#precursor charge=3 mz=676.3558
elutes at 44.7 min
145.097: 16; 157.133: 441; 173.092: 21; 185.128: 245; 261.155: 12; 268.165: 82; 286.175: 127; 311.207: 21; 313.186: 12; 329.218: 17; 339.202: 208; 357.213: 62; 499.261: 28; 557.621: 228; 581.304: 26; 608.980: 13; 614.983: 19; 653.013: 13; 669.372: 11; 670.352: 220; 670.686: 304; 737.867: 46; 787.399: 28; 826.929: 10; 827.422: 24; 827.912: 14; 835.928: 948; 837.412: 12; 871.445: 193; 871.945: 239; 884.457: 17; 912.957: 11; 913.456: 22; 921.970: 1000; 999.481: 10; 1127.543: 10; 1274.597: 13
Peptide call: AITAPVSLFQDSQAVTHNK (almost certain, 99%)
Modified residues: none
Chemical formula: C89H143N25O29
Precursor mass error: -1.4 ppm
Bond coverage: 11 of 18
Residues the ladder does not order: A1-I2, S7-F9, S12-Q13, A14-V15, T16-H17, N18-K19
Annotation: 261.155: y2, 499.261: y4, 669.372: y6, 884.457: y8, 999.481: y9, 1127.543: y10, 737.867: y13²⁺, 787.399: y14²⁺, 835.928: y15²⁺, 871.445: y16²⁺, 921.970: y17²⁺, 614.983: y17³⁺, 185.128: b2, 286.175: b3, 357.213: b4, 581.304: y5-NH3, 826.929: y15-H2O²⁺, 912.957: y17-H2O²⁺, 913.456: y17-NH3²⁺, 268.165: b3-H2O, 339.202: b4-H2O, 157.133: a2, 329.218: a4, 670.352: precursor-H2O³⁺, 670.686: precursor-NH3³⁺, 145.097: int TA-CO, 173.092: int TA, 871.945: y16²⁺ M+1

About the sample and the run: The sample: run type: standard. Ions fragmented via HCD. No biological sample was used; the peptides were synthesised.